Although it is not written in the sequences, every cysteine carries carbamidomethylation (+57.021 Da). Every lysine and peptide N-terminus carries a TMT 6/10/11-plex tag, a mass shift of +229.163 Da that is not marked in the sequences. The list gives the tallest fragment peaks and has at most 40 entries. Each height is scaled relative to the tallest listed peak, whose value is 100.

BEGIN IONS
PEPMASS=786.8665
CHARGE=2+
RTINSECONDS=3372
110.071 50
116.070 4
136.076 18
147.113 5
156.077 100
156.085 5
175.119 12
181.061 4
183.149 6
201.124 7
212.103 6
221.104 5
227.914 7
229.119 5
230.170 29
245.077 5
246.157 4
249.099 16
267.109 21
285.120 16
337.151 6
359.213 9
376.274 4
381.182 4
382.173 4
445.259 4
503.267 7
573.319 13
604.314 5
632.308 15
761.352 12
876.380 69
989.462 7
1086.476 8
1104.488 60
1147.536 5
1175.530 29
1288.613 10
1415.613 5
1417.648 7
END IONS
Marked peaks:
156.077	y1
285.120	y2
359.213	b1
503.267	b3
632.308	b4
761.352	b5
876.380	b6
989.462	b7
1104.488	b8
1175.530	b9
1288.613	b10
1417.648	b11
267.109	y2-H2O
1086.476	b8-H2O
604.314	a4
1147.536	a9
201.124	int(DL-CO)
229.119	int(DL)
245.077	int(ED)
110.071	Imm-H
230.170	whole tag
First choice: EGSEEDLDALEH
Confidence in the match: 99%
Elemental formula: C62[13C]4H102N15[15N]O28; Error: +1.9 ppm; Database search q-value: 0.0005; From protein: Caspase-14 (CASP14, P31944); Residues: 30-41; Taxon: Homo sapiens; Observed mass: 1571.718 Da; Termini: one end was not made by the enzyme; Order not shown by the fragments: G2-S3

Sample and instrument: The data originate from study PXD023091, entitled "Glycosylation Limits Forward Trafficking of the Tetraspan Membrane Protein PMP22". This one is from Homo sapiens. The study asks how N-glycosylation and ER quality control factors limit plasma membrane trafficking of PMP22 and its Charcot-Marie-Tooth disease variants. Myc-tagged wild type, glycosylation-deficient N41Q and unstable L16P PMP22 were expressed in HEK293 cells and co-immunoprecipitated with anti-myc beads; interacting proteins were quantified by TMT 6-plex against mock (untagged) controls. Conditions of this sample: strain: HEK293; material: cell lysate; treatment: anti-myc co-immunoprecipitation (PMP22 bait); extract: anti-myc immunoprecipitate; method: TMT 6-plex, MudPIT LC-MS/MS. Digestion: trypsin. Method used for fragmentation: HCD.